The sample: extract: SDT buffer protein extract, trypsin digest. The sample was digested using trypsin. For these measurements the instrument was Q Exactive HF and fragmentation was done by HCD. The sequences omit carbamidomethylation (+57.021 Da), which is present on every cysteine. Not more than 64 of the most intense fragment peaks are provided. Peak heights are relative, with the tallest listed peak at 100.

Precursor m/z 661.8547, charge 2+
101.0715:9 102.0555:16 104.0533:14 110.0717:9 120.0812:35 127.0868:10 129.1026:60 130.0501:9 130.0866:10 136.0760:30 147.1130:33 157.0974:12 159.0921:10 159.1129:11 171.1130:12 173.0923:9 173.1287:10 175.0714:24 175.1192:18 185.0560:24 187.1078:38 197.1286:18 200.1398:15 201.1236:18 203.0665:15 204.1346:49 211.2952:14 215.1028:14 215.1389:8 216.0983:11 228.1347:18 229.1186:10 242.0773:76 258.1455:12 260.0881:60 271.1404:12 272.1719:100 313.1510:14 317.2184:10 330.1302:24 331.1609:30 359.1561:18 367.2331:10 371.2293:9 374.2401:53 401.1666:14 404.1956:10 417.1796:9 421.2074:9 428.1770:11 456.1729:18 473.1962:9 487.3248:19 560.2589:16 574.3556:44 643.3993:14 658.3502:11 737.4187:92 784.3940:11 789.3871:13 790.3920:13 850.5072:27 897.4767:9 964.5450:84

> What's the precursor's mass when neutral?
The m/z less the proton mass (1.00728), all multiplied by 2, is 1321.695 Da.

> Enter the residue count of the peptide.
Peptide length = 13 residues.

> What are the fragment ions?
737.4187 -> y7; 964.5450 -> y9; 242.0773 -> b3-H2O; 129.1026 -> y1-H2O; 260.0881 -> b3; 374.2401 -> y4; 204.1346 -> y2; 574.3556 -> y6; 187.1078 -> y2-NH3; 147.1130 -> y1; 331.1609 -> a4; 136.0760 -> immonium Y; 850.5072 -> y8; 175.0714 -> a2; 185.0560 -> b2-H2O; 487.3248 -> y5; 359.1561 -> b4; 228.1347 -> int NI; 456.1729 -> b5-NH3; 201.1236 -> int SL; 200.1398 -> int NI-CO; 203.0665 -> b2; 258.1455 -> int SLG; 171.1130 -> int LG; 157.0974 -> int GV; 271.1404 -> int GVN; 173.1287 -> int SL-CO; 130.0866 -> y1-NH3; 317.2184 -> y3; 421.2074 -> int YSLG; 371.2293 -> int SLGI; 473.1962 -> b5

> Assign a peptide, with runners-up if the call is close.
DSGVNIYSLGIGK, probability 0.99

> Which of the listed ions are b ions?
b2, b3, b4 and b5.

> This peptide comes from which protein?
Collagen alpha-1(XII) chain-like isoform X1 (LOC116294037, A0A6P8HM18, Actinia tenebrosa), residues 816 to 828.

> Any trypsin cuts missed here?
The peptide contains none.